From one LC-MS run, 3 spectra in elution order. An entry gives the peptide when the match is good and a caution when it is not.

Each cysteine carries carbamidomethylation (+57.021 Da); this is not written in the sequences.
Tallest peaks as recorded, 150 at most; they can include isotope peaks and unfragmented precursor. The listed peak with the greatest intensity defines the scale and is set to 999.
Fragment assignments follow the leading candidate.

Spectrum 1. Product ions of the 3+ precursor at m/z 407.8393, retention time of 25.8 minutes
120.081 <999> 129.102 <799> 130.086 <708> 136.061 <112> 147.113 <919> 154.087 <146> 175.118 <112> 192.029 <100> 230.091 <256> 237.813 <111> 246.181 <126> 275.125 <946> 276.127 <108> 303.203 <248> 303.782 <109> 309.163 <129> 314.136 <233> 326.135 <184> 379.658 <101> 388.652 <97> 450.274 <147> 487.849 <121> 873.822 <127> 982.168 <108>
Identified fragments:
y1 +K 147.113
y2 +V 246.181
y3 +G 303.203
y4 +F 450.274
b2 +HH 275.125
y1-H2O 129.102
y1-NH3 130.086
b4-H3PO4 2+ 230.091
imm F 120.081
b2 13C 276.127
Plausible peptides:
- HHS[Phospho]DTNFGVK (95%)
- HHSDT[Phospho]NFGVK (5%)
Positional isomers that this scan does not fully resolve.

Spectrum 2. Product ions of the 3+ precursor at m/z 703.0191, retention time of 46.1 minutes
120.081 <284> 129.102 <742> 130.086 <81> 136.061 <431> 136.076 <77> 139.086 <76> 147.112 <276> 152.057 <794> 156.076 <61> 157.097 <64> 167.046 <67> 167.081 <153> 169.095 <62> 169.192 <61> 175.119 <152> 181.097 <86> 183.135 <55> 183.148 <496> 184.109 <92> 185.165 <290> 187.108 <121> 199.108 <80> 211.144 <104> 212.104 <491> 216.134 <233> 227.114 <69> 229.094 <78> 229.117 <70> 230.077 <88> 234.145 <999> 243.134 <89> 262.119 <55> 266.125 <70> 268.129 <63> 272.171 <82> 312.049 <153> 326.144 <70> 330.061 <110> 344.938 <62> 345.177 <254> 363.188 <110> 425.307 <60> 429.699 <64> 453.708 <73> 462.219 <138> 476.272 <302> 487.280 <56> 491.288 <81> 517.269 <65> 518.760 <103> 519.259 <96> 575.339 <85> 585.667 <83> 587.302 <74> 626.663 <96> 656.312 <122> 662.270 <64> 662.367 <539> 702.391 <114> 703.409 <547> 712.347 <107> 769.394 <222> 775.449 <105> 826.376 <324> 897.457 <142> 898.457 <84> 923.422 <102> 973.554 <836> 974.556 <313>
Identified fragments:
y1 +K 147.112
y2 +S 234.145
y3 +E 363.188
y4 +L 476.272
y5 +V 575.339
y6 +S 662.367
y7 +I 775.449
y9 +PT 973.554
y9 2+ 487.280
b2 +LP 211.144
b7 769.394
y1-H2O 129.102
y1-NH3 130.086
y2-H2O 216.134
y3-H2O 345.177
b10-H3PO4 2+ 518.760
a2 183.148
internal SV-H2O 169.095
internal PT-H2O 181.097
internal PN-CO 184.109
internal SV 187.108
internal PT 199.108
internal PN 212.104
internal NN 229.094
internal LE 243.134
internal PNN 326.144
internal PNNSSR 656.312
b10-H3PO4 2+ 13C 519.259
y9 13C 974.556
Plausible peptides:
- LPNNSSRPST[Phospho]PTISVLESK (55%)
- LPNNSSRPS[Phospho]TPTISVLESK (40%)
Positional isomers that this scan does not fully resolve.

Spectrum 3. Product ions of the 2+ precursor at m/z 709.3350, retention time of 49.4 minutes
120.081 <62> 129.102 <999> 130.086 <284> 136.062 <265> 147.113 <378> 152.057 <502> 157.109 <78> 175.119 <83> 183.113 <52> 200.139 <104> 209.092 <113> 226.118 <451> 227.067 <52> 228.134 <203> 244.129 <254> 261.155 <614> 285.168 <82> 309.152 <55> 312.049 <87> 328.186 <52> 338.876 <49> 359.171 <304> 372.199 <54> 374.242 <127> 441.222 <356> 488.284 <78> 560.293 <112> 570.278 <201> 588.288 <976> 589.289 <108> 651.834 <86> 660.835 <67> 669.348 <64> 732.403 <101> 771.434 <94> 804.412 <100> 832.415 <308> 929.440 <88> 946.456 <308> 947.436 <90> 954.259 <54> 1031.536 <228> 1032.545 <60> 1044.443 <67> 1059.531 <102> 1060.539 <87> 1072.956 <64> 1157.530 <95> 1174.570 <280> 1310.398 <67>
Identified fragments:
y1 +K 147.113
y2 +N 261.155
y3 +L 374.242
y4 +N 488.284
y6 +PF 732.403
b2 +RQ 285.168
b3 +S 372.199
b8 1044.443
b9 +L 1157.530
y1-H2O 129.102
y1-NH3 130.086
y2-NH3 244.129
b4-H3PO4 441.222
b5-H3PO4 588.288
b7-H3PO4 832.415
b8-H3PO4 946.456
b9-H3PO4 1059.531
internal NL-CO 200.139
internal NL 228.134
internal PFN 359.171
imm F 120.081
b5-H3PO4 13C 589.289
b9-H3PO4 13C 1060.539
Plausible peptides:
- RQSS[Phospho]FPFNLNK (95%)

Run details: Taxonomy: Mus musculus. The sample: material: CD11b+ myeloid bone marrow cells; genotype: Ptpn11 D61G heterozygous; time: 2 h; medium: serum-free medium; extract: TiO2-enriched phosphopeptides. Digestion enzyme: trypsin. The instrument in this experiment was Q Exactive.